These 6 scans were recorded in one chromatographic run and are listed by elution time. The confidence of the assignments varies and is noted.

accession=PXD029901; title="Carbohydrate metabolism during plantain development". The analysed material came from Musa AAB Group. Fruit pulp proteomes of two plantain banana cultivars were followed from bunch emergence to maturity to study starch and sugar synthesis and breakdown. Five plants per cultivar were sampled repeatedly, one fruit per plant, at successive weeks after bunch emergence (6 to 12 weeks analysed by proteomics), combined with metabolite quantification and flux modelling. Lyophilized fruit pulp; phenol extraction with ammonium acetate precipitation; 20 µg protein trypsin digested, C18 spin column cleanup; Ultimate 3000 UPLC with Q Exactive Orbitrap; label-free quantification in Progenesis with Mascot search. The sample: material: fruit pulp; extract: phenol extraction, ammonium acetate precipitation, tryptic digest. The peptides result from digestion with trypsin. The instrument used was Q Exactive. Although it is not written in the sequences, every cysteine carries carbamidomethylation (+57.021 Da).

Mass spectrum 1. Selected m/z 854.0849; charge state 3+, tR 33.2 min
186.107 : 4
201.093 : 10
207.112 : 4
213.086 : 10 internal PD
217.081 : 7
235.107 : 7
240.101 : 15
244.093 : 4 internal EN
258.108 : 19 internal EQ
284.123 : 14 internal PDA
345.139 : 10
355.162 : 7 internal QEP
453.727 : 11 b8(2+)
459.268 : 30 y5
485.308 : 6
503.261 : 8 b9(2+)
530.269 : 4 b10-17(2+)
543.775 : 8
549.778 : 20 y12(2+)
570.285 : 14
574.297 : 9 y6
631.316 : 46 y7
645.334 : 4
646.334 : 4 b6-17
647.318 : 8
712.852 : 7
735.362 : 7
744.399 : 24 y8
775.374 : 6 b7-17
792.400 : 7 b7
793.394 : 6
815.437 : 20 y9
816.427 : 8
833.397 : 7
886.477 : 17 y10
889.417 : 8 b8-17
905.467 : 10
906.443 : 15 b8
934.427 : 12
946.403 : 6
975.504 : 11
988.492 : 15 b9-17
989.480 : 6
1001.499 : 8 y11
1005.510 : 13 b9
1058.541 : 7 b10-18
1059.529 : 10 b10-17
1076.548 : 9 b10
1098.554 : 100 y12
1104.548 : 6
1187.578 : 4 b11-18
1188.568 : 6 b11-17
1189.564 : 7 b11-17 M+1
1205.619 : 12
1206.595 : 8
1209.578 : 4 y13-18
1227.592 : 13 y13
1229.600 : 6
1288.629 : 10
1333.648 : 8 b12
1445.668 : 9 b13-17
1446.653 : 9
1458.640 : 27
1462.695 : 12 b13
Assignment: QLGHNLENVAEQEPDAALGN(deam)GGLGR
Probability correct: 99%
Monoisotopic mass: 2559.2314 Da | Precursor neutral mass: 2559.233 Da

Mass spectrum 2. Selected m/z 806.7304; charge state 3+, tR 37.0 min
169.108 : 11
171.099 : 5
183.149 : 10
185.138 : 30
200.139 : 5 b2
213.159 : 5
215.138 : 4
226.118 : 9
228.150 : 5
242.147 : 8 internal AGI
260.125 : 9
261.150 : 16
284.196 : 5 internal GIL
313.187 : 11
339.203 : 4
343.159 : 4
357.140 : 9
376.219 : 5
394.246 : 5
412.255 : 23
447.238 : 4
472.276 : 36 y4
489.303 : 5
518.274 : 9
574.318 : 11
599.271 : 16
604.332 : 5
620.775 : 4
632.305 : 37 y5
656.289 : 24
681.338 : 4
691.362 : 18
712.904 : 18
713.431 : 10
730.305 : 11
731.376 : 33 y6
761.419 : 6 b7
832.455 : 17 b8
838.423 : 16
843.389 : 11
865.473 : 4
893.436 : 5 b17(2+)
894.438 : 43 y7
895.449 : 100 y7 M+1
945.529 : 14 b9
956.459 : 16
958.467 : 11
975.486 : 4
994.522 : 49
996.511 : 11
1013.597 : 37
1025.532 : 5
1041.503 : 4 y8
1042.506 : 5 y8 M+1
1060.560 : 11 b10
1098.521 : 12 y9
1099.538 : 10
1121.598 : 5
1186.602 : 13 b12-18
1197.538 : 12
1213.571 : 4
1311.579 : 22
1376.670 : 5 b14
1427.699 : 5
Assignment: KAGILYDAIDGSDGFYVCPVEK selected as M+1
Probability correct: 99%
Monoisotopic mass: 2416.1621 Da | Precursor neutral mass: 2417.169 Da (M+1 peak)

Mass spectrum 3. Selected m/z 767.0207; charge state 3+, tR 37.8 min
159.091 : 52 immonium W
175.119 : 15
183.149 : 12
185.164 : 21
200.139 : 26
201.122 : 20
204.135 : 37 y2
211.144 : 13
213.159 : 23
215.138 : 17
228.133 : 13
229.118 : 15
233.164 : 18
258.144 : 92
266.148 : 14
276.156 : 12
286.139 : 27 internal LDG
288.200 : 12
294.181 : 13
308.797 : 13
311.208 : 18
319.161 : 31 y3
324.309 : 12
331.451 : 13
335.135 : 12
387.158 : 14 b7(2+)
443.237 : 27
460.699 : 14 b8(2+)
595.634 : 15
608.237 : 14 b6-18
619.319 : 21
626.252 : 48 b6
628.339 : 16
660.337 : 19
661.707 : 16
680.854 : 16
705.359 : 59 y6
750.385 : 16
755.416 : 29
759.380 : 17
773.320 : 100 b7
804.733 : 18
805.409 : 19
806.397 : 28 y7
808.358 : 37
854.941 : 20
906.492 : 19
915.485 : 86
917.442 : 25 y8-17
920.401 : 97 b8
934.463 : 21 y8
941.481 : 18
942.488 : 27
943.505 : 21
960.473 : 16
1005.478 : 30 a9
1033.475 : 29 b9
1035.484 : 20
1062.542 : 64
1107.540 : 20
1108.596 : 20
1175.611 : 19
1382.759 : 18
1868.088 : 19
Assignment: HTN(deam)GSQFFICTAQTSWLDGK
Probability correct: 80%
Precursor neutral mass: 2298.040 Da

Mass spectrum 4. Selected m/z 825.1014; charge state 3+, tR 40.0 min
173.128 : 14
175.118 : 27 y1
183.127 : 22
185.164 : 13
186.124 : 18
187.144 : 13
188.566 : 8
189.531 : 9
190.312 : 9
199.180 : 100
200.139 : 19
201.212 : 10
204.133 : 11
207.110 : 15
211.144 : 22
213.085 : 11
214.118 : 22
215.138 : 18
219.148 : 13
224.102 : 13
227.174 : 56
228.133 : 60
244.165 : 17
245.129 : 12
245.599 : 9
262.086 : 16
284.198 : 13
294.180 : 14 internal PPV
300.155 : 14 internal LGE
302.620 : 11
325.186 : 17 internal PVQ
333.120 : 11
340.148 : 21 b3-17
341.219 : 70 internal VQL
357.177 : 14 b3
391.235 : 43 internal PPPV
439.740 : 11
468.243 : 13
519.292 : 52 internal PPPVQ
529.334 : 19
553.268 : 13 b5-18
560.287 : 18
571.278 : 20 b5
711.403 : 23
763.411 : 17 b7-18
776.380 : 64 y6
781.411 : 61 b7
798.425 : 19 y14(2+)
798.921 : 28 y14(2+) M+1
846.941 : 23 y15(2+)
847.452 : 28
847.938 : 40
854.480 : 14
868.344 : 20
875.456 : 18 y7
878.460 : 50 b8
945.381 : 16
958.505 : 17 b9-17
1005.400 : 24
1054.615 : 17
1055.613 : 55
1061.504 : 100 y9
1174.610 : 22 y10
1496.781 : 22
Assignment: QEVVDPLPPPVQLGEVTEEELR
Probability correct: 75%
Also possible: QVEVDPLPPPVQLGEVTEEELR (15%)
Precursor neutral mass: 2472.282 Da

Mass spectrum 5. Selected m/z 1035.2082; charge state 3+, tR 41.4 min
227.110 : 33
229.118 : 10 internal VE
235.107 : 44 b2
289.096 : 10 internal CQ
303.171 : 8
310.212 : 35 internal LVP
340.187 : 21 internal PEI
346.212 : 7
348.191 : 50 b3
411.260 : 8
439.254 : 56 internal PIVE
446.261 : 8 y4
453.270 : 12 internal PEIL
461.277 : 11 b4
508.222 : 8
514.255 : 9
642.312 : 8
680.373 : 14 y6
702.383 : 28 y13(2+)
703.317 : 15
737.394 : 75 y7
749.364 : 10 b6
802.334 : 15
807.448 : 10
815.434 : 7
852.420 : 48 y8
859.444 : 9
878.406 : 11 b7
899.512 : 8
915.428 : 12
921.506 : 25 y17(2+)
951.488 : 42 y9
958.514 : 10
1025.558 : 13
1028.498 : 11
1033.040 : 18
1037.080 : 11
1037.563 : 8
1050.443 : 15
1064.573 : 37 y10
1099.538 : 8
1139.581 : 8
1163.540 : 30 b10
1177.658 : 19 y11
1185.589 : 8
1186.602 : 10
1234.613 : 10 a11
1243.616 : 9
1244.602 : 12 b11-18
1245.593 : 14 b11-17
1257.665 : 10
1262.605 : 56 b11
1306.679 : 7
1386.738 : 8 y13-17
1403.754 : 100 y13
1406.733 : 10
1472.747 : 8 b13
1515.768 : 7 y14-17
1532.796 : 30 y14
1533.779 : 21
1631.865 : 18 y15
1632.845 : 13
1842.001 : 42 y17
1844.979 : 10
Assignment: YAIICQEN(deam)GLVPIVEPEILVDGPHDIAK
Probability correct: 95%
Monoisotopic mass: 3102.5947 Da | Precursor neutral mass: 3102.603 Da

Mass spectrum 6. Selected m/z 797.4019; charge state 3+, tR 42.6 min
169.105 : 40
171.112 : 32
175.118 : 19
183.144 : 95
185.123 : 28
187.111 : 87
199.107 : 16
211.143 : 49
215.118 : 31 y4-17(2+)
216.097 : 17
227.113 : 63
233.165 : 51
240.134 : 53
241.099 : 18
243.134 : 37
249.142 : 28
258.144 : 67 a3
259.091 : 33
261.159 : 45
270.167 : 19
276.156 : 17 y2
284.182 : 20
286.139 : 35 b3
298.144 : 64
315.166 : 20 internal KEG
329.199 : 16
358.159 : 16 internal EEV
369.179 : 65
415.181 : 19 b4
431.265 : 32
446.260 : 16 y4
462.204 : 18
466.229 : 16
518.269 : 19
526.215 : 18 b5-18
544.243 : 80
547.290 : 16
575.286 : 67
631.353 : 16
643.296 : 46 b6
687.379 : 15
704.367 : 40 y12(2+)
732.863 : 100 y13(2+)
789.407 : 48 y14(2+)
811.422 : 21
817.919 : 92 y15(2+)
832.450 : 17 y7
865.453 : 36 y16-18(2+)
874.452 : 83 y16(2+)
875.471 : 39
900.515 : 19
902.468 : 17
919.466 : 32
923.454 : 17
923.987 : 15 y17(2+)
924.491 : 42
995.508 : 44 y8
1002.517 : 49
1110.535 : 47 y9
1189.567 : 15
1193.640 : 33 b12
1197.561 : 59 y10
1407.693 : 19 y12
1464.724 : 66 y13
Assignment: N(deam)GLEEVLGLGPLSDYEKEGLEK
Probability correct: 98%
Monoisotopic mass: 2389.1901 Da | Precursor neutral mass: 2389.184 Da